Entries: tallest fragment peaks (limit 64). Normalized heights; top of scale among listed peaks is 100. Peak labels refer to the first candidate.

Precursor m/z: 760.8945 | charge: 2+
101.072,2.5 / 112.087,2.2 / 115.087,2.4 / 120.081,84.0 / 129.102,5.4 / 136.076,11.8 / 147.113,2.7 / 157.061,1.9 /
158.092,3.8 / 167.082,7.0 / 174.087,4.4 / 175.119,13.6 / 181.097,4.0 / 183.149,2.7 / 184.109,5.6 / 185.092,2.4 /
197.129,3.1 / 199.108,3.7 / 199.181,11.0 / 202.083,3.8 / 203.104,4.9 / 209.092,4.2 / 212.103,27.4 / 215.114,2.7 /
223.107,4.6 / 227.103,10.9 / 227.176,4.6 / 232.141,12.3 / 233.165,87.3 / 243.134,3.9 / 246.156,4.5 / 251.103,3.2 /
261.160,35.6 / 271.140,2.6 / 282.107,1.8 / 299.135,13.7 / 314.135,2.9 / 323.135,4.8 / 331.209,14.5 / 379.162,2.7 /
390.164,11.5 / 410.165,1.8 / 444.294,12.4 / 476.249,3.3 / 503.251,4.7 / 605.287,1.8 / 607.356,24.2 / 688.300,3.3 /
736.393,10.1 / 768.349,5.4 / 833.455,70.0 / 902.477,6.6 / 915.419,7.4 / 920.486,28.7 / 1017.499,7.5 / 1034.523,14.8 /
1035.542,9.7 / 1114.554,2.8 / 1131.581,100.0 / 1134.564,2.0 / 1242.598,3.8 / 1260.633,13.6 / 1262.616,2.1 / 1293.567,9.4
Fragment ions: y1 = 175.119, y2 = 232.141, y3 = 331.209, y4 = 444.294, y5 = 607.356, y6 = 736.393, y7 = 833.455, y8 = 920.486, y9 = 1034.523, y10 = 1131.581, y11 = 1260.633, b2 = 261.160, y1-NH3 = 158.092, y2-NH3 = 215.114, y8-H2O = 902.477, y9-NH3 = 1017.499, y10-NH3 = 1114.554, a2 = 233.165, internal-SP-H2O = 167.082, internal-NS-CO = 174.087, internal-PN-CO = 184.109, internal-SP = 185.092, internal-EP-CO = 199.108, internal-NS = 202.083, internal-EP-H2O = 209.092, internal-PN = 212.103, internal-EP = 227.103, internal-LE = 243.134, internal-PNS = 299.135, internal-SPE = 314.135, internal-PEY = 390.164, internal-PEYI = 503.251, internal-PNSPEY = 688.300, imm. R-NH3 = 112.087, imm. F = 120.081, imm. Y = 136.076
First choice: FLEPNSPEYIVGR [high]
PTMs: none | Theoretical neutral mass: 1519.7671 Da | Intensity explained: 85% | Source protein: Lon protease (lon, A0AA87NS96) | Measured neutral mass: 1519.774 Da

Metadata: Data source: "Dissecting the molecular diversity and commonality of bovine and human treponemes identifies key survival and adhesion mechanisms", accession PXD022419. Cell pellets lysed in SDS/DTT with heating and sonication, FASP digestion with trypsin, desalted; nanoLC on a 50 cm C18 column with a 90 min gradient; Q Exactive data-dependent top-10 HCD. Sample conditions: material: cell pellet. The digestion used trypsin. Measured on Q Exactive.